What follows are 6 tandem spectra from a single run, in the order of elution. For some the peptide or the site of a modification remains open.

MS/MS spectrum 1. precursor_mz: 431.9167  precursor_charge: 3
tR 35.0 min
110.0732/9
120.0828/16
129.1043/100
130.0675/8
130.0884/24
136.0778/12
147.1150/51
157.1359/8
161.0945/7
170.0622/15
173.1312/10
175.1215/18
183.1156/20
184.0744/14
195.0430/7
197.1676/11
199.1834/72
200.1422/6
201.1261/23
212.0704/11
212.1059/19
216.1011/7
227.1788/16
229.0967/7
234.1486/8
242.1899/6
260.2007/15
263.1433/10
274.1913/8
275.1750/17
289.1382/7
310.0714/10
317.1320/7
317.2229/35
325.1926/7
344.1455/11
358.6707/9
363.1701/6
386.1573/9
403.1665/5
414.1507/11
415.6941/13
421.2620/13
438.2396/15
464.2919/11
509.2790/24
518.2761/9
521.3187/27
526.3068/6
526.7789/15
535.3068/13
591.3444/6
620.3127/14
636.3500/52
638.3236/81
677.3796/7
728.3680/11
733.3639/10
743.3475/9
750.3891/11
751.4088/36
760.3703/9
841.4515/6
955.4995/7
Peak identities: 147.1150 (y1+ +K), 260.2007 (y2+ +L), 526.3068 (y4+ +HE), 728.3680 (y6+ +SD), 841.4515 (y7+ +L), 955.4995 (y8+ +N), 526.7789 (y9++ +P), 242.1899 (b2+ +KL), 129.1043 (y1-H2O+), 130.0884 (y1-NH3+), 509.2790 (y4-NH3+), 275.1750 (b5-NH3++), 751.4088 (b7-NH3+), 325.1926 (int(LPN)), 110.0732 (imm. H)
Putative IDs: {"KLPNLSDHELK": "99%"}

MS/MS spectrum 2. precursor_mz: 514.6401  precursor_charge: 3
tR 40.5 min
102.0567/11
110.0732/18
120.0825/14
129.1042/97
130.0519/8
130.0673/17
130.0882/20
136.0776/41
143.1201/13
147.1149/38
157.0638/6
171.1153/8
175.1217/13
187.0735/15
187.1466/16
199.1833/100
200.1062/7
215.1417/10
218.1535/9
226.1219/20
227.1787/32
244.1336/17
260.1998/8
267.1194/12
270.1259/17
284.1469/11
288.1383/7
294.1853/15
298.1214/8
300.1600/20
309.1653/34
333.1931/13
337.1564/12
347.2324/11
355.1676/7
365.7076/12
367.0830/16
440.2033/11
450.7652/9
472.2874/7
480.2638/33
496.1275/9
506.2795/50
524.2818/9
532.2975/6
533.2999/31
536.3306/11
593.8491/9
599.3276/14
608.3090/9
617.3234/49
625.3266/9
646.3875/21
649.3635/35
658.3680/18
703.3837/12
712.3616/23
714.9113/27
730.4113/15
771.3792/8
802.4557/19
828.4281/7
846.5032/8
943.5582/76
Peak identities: 147.1149 (y1+ +K), 260.1998 (y2+ +I), 347.2324 (y3+ +S), 533.2999 (y5+ +GE), 646.3875 (y6+ +I), 846.5032 (y8+ +TV), 943.5582 (y9+ +P), 472.2874 (y9++), 536.3306 (y10++ +K), 593.8491 (y11++ +D), 658.3680 (y12++ +E), 714.9113 (y13++ +I), 227.1787 (b2+ +II), 129.1042 (y1-H2O+), 130.0882 (y1-NH3+), 649.3635 (y12-H2O++), 199.1833 (a2+), 102.0567 (imm. E)
Putative IDs: {"IIEDKPTVIGESIK": "99%"}
Further peaks fit a co-eluting peptide: EGLIHFASR/2 at m/z 515.28, with 175.1217 (y1+), 187.0735 (b2+), 300.1600 (b3+), 333.1931 (y3+), 480.2638 (y4+), 617.3234 (y5+), 730.4113 (y6+)

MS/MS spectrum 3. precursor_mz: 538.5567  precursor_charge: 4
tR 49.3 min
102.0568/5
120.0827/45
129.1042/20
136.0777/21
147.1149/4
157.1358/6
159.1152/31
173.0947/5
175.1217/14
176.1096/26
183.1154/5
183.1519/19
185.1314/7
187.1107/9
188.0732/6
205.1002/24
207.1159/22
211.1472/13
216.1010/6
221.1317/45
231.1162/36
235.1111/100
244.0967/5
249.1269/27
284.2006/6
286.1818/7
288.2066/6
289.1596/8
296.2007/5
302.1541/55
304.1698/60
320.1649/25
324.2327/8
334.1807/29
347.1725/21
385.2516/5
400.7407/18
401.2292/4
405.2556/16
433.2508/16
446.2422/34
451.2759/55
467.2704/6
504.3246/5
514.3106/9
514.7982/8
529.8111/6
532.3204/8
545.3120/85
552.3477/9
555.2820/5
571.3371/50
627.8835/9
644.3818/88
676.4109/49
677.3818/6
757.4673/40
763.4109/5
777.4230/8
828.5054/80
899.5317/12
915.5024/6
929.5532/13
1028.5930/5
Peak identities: 147.1149 (y1+ +K), 899.5317 (y8+), 514.3106 (y9++ +K), 677.3818 (y11++ +YY), 777.4230 (y13++ +AE), 129.1042 (y1-H2O+), 467.2704 (b5-H2O+), 102.0568 (imm. E), 136.0777 (imm. Y)
Putative IDs: {"QVISGIAEYYKPEDLIGKK": "90%"}
Further peaks fit a co-eluting peptide: FTALVVVGDR/2 at m/z 538.82, with 175.1217 (y1+), 249.1269 (b2+), 320.1649 (b3+), 347.1725 (y3+), 433.2508 (b4+), 446.2422 (y4+), 532.3204 (b5+), 545.3120 (y5+), 644.3818 (y6+), 757.4673 (y7+), 828.5054 (y8+), 929.5532 (y9+)

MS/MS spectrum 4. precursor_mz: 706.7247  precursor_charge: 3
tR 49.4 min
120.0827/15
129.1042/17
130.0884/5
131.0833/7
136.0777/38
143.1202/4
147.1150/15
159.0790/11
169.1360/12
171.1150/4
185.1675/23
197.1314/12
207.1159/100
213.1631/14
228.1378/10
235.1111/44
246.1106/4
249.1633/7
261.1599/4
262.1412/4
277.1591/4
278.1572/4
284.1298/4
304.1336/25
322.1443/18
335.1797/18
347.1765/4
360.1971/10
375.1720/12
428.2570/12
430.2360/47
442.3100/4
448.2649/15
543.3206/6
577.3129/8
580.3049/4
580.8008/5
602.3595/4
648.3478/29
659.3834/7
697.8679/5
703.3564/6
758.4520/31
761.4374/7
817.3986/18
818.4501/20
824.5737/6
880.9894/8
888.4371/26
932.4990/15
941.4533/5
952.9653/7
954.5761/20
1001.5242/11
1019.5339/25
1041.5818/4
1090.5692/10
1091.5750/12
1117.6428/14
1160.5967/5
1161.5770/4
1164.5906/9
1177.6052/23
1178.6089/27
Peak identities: 147.1150 (y1+ +K), 262.1412 (y2+ +D), 430.2360 (y4+ +PA), 543.3206 (y5+ +L), 703.3564 (y6+ +C[+57.0215]), 817.3986 (y7+ +N), 888.4371 (y8+ +A), 1001.5242 (y9+ +I), 1164.5906 (y10+ +Y), 602.3595 (b6+), 659.3834 (b7+ +G), 758.4520 (b8+ +V), 428.2570 (b9++ +P), 954.5761 (b10+ +V), 1117.6428 (b11+ +Y), 129.1042 (y1-H2O+), 130.0884 (y1-NH3+), 228.1378 (int(AGV)), 284.1298 (int(PAD)), 360.1971 (int(PVY)), 136.0777 (imm. Y)
Putative IDs: {"KISTTAGVPVYIANC[+57.0215]LPADK": "99%"}

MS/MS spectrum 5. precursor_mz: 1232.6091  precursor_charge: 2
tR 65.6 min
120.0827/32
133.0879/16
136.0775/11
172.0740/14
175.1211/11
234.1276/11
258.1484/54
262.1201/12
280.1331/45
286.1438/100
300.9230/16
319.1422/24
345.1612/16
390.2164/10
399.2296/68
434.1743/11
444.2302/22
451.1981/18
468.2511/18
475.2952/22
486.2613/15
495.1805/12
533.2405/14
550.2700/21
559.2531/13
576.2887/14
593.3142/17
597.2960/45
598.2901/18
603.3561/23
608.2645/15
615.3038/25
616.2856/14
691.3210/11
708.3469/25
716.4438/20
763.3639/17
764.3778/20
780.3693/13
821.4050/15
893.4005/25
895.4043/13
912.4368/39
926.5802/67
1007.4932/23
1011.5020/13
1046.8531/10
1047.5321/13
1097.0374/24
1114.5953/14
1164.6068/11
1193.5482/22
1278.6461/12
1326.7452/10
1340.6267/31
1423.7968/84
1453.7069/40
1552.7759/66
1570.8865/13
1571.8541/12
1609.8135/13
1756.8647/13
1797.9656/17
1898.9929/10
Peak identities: 280.1331 (y2+ +FN), 451.1981 (y4+ +GN), 550.2700 (y5+ +V), 708.3469 (y7+ +GT), 912.4368 (y9+ +GF), 1011.5020 (y10+ +V), 593.3142 (b5+), 764.3778 (b7+ +GN), 821.4050 (b8+ +G), 1007.4932 (b9+ +W), 1193.5482 (b11+ +GE), 1340.6267 (b12+ +F), 1453.7069 (b13+ +L), 1552.7759 (b14+ +V), 1609.8135 (b15+ +G), 1756.8647 (b16+ +F), 262.1201 (y2-H2O+), 434.1743 (y4-NH3+), 533.2405 (y5-NH3+), 691.3210 (y7-NH3+), 895.4043 (y9-NH3+), 576.2887 (b5-NH3+), 258.1484 (int(GTV)), 319.1422 (int(GNF)), 120.0827 (imm. F)
Putative IDs: {"IDNIHGNGWGEFLVGFGTVGNFN": "99%"}

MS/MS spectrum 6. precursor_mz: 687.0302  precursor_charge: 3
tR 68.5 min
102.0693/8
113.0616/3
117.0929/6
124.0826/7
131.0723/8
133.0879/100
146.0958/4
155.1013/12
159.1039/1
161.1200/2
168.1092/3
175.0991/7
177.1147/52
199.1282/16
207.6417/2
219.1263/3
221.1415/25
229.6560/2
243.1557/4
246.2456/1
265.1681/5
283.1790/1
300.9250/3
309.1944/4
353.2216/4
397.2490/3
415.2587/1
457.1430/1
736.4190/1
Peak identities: 736.4190 (y12++), 457.1430 (b4-H2O+)
Putative IDs: {"[-17.0265]-QEM[+15.9949]SLIELAYHILDEKK": "60%", "something unlisted": "40%"}

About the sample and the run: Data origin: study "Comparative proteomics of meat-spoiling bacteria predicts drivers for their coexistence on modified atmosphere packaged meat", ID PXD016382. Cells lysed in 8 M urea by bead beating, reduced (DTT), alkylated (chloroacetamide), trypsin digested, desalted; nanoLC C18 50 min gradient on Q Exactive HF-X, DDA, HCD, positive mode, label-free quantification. Digestion: trypsin. Measured on Q Exactive HF-X (HCD).